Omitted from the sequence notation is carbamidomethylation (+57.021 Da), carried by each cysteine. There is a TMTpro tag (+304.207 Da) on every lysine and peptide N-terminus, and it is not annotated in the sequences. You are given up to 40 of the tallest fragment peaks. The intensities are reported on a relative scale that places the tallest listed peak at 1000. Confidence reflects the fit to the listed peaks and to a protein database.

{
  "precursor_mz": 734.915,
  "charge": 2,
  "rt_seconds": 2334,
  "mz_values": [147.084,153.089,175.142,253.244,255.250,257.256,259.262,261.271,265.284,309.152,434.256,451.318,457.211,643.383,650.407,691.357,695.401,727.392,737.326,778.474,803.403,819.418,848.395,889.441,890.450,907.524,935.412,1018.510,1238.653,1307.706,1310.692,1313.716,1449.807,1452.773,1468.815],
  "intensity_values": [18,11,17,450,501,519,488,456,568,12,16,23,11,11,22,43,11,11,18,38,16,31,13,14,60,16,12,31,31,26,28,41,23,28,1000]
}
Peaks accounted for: [(451.318, "y1 +K"), (650.407, "y3 +AQ"), (778.474, "y4 +Q"), (907.524, "y5 +E"), (434.256, "b1 +E"), (691.357, "b3 +QE"), (819.418, "b4 +Q"), (890.450, "b5 +A"), (1018.510, "b6 +Q"), (1468.815, "precursor")]
Match: EQEQAQK
Confidence: fairly high
Alternatives: none found
Modified residues: only the fixed ones; Elemental formula: C50[13C]14H107N13[15N]4O21; Theoretical neutral mass: 1467.8179 Da; Intensity explained: 28%; Neutral mass: 1467.815 Da; Order taken from the database: none

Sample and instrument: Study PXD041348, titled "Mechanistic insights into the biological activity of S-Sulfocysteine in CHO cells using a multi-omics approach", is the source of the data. The material is from Cricetulus griseus. enzyme=trypsin. The measurements were made on timsTOF Pro.